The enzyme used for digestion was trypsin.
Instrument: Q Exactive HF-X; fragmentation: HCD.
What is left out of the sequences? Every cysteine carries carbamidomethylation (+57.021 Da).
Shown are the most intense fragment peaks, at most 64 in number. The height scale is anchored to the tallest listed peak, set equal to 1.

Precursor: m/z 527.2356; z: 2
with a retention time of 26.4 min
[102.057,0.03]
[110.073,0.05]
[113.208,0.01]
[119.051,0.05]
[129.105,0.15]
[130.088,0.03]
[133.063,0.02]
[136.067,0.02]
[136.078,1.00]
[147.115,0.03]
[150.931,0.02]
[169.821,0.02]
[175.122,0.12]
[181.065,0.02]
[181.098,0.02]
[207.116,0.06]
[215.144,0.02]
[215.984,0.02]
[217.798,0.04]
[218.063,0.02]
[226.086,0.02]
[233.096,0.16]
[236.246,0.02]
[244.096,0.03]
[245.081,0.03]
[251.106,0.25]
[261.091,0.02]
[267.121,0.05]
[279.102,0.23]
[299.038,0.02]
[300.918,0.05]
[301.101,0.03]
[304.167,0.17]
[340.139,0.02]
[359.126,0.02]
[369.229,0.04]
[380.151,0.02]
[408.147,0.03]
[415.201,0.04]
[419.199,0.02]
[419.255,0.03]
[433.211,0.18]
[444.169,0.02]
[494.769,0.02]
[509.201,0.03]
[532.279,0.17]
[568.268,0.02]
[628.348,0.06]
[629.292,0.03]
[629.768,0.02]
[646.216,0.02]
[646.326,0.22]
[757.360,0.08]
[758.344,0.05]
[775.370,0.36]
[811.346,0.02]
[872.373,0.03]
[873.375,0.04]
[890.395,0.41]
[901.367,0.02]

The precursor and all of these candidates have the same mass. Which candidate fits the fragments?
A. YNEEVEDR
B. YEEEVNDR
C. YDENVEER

Final answer: C, YDENVEER. Matched b and y ions by option: 2 for A, 2 for B and 9 for C.

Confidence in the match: 99%
Peak labels:
136.078,imm. Y
890.395,y7
775.370,y6
251.106,a2
279.102,b2
646.326,y5
433.211,y3
532.279,y4
304.167,y2
175.122,y1
757.360,y6-H2O
758.344,y6-NH3
873.375,y7-NH3
415.201,y3-H2O
245.081,internal DE
102.057,imm. E
408.147,b3
629.292,y5-NH3
244.096,internal EN
226.086,internal EN-H2O
359.126,internal DEN
261.091,b2-H2O
380.151,a3